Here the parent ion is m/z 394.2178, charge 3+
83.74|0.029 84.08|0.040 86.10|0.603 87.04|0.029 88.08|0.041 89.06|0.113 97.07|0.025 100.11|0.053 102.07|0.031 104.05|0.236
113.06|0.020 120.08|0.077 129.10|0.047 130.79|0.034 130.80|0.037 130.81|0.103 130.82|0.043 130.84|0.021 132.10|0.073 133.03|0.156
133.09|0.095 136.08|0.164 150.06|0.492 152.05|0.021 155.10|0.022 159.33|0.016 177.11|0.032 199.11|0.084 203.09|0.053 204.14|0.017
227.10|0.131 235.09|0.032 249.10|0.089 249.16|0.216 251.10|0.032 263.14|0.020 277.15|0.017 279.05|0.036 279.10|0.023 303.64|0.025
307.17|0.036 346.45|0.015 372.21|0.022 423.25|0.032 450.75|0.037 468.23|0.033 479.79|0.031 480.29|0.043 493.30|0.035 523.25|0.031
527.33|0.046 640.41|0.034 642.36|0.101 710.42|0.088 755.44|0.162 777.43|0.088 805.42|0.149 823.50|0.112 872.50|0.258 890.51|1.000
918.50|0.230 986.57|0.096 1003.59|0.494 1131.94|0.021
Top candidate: ERIKDYLLM
Chance of being right: 0.99
Mods: none
Chemical formula: C53H89N13O15S
Cleavages seen: 5 of 8
Precursor neutral mass: 1179.632 Da
Ion assignments: 84.08 imm. K-NH3; 86.10 imm. L/I; 104.05 imm. M; 136.08 imm. Y; 150.06 y_1; 263.14 y_2; 450.75 b_7-H2O++; 527.33 b_4; 642.36 b_5; 777.43 a_6; 805.42 b_6; 890.51 a_7; 918.50 b_7

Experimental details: Species sampled: Homo sapiens. Conditions of this sample: material: lung tumor tissue; clinical group: non-small cell lung carcinoma; extract: MHC class I immunoprecipitation (W6/32), eluted peptides. Keep in mind that nobody digested this sample with a protease before measuring it. Spectra from orbitrap.